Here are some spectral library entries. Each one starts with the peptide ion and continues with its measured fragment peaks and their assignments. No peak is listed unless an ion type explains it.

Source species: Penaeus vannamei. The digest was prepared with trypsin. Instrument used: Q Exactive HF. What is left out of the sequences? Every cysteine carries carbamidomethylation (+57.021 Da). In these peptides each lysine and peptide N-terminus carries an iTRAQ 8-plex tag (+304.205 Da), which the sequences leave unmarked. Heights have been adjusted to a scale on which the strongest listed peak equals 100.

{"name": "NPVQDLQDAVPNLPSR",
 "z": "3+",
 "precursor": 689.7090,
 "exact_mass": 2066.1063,
 "peak_mz": [101.071, 175.119, 212.103, 216.098, 244.092, 325.187, 342.181, 359.203, 419.253, 440.214, 615.376, 683.383, 743.439, 782.453, 853.489, 858.461, 968.517, 971.543],
 "y": [9, 19, 16, 11, 60, 15, 10, 19, 99, 13, 33, 100, 11, 10, 16, 33, 18, 11],
 "assignment": ["Imm-Q", "y1", "int PN", "int QD-CO", "int QD", "int PVQ", "y3-NH3", "y3", "b1", "int PVQD", "b3", "y6", "b4", "y7", "y8", "b5", "y9", "b6"]}
Assignment confidence: near certain, 99%

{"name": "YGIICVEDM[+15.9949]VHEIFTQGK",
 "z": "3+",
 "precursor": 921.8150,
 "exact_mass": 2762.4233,
 "peak_mz": [110.072, 136.076, 267.108, 451.317, 468.274, 508.339, 525.297, 632.353, 636.394, 638.380, 737.448, 751.465, 819.398, 893.485, 997.596, 1126.638, 1254.634],
 "y": [100, 24, 23, 60, 48, 49, 23, 18, 16, 43, 37, 33, 21, 20, 36, 26, 22],
 "assignment": ["Imm-H", "Imm-Y", "int HE", "y1", "b1", "y2", "b2", "y8++", "y3", "b3", "y4", "b4", "b11++", "b5-H2O", "y6", "y7", "b8"]}
Assignment confidence: near certain, 99%

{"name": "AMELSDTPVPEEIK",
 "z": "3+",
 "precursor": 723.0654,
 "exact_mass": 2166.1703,
 "peak_mz": [169.134, 197.128, 199.108, 227.102, 356.145, 376.246, 451.317, 460.272, 507.287, 564.403, 636.329, 693.445, 749.415, 822.488, 919.537, 951.476, 1034.514, 1052.523],
 "y": [34, 23, 30, 38, 33, 36, 100, 69, 17, 30, 42, 28, 33, 16, 77, 39, 31, 33],
 "assignment": ["int PV-CO", "int PV", "int TP", "int PE", "int PEE", "b1", "y1", "y5++", "b2", "y2", "b3", "y3", "b4", "y4", "y5", "b6", "b7-H2O", "b7"]}
Assignment confidence: near certain, 99%

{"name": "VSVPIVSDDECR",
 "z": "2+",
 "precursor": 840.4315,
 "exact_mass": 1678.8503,
 "peak_mz": [175.119, 335.149, 376.283, 464.192, 473.296, 491.307, 562.382, 572.366, 579.220, 590.376, 781.276, 880.350, 1073.456, 1090.483, 1189.552, 1276.584],
 "y": [18, 26, 19, 32, 36, 51, 22, 34, 31, 38, 9, 9, 7, 100, 12, 59],
 "assignment": ["y1", "y2", "a1", "y3", "b2-H2O", "b2", "a3", "b3-H2O", "y4", "b3", "y6", "y7", "y9-NH3", "y9", "y10", "y11"]}
Assignment confidence: near certain, 99%

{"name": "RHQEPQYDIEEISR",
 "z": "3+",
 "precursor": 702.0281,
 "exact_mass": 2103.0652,
 "peak_mz": [110.071, 136.076, 175.119, 363.717, 428.238, 540.798, 633.323, 679.836, 696.356, 746.406, 855.468, 861.422, 1024.482, 1249.610],
 "y": [100, 40, 81, 29, 69, 41, 30, 67, 46, 69, 41, 35, 45, 33],
 "assignment": ["Imm-H", "Imm-Y", "y1", "b3++", "b4++", "b6++", "y5", "b8++", "parent-NH3+++", "y6", "b4", "y7", "y8", "y10"]}
Assignment confidence: near certain, 99%